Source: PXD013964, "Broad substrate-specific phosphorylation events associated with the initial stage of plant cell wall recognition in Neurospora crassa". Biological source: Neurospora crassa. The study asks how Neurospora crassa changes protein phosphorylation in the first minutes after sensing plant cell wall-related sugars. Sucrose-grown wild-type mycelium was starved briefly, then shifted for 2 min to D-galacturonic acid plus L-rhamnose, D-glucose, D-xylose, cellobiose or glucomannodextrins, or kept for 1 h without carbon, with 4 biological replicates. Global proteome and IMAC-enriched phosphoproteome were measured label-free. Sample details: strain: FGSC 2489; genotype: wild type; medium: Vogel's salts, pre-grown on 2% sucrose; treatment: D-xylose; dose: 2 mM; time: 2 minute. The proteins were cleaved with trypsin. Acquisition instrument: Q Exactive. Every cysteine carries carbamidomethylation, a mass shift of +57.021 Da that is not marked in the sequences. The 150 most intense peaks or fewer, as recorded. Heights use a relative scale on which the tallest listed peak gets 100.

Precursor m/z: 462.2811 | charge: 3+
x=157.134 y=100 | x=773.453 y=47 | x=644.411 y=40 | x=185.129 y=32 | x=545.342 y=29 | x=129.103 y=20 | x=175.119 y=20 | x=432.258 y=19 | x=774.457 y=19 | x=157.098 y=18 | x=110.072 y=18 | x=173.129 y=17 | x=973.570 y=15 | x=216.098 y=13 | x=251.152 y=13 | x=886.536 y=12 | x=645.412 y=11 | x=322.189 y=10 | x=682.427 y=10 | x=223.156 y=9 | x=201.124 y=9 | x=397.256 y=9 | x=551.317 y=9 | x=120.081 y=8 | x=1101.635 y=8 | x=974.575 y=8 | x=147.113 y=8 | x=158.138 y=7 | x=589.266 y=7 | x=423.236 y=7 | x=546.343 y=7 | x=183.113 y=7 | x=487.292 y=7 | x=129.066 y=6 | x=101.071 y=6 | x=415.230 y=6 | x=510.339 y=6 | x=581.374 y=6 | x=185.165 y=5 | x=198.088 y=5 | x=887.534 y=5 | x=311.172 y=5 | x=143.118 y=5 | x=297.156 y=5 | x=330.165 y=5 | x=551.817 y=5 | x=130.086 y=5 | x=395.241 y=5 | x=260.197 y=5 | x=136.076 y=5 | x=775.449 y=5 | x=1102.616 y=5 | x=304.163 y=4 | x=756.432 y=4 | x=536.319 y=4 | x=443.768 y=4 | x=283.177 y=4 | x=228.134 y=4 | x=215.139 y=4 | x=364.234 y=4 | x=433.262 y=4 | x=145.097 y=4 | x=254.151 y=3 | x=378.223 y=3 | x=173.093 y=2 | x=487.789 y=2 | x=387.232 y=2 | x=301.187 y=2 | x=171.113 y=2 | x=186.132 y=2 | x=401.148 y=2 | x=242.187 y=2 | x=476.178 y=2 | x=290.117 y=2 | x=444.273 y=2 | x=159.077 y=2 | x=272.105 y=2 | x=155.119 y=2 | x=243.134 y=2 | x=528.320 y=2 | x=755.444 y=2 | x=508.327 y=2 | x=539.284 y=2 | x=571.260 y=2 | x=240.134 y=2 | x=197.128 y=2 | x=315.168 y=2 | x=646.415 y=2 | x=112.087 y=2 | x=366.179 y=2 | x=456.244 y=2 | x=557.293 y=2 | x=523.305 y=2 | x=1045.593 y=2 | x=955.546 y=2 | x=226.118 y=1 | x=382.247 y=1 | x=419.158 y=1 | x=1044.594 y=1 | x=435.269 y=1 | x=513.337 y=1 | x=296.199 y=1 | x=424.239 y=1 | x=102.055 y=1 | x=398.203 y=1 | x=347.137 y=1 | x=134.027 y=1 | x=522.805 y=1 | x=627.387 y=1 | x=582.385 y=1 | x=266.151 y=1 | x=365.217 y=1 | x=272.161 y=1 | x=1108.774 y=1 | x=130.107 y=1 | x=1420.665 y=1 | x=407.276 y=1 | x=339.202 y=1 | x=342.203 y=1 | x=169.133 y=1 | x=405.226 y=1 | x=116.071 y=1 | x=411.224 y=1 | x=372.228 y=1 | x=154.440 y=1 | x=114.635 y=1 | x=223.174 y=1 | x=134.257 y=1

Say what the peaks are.
  175.119 y1 +R
  304.163 y2 +E
  432.258 y3 +K
  545.342 y4 +I
  644.411 y5 +V
  773.453 y6 +E
  387.232 y6 2+
  886.536 y7 +L
  443.768 y7 2+
  973.570 y8 +S
  487.292 y8 2+
  1044.594 y9 +A
  522.805 y9 2+
  1101.635 y10 +G
  551.317 y10 2+
  185.129 b2 +AI
  415.230 y3-NH3
  528.320 y4-NH3
  627.387 y5-NH3
  755.444 y6-H2O
  756.432 y6-NH3
  378.223 y6-H2O 2+
  955.546 y8-H2O
  157.134 a2
  101.071 int(GA-CO)
  129.066 int(GA)
  129.103 int(VG-CO)
  157.098 int(VG)
  159.077 int(AS)
  173.129 int(SL-CO)
  183.113 int(SL-H2O)
  198.088 int(GAS-H2O)
  201.124 int(SL)
  215.139 int(LE-CO)
  216.098 int(GAS)
  228.134 int(VGA)
  242.187 int(IK)
  243.134 int(LE)
  254.151 int(ASL-H2O)
  272.161 int(ASL)
  315.168 int(VGAS)
  330.165 int(SLE)
  342.203 int(LEV)
  102.055 Imm-E
  112.087 Imm-R-NH3
  130.107 int(VG-CO) M+1
  158.138 a2 M+1
  186.132 b2 M+1
  433.262 y3 M+1
  444.273 y7 2+ M+1
  487.789 y8 2+ M+1
  523.305 y9 2+ M+1
  546.343 y4 M+1
  551.817 y10 2+ M+1
  645.412 y5 M+1
  646.415 y5 M+2
  774.457 y6 M+1
  887.534 y7 M+1
  974.575 y8 M+1
  1045.593 y9 M+1

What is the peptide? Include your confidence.
AIVGASLEVIKER - good, 90%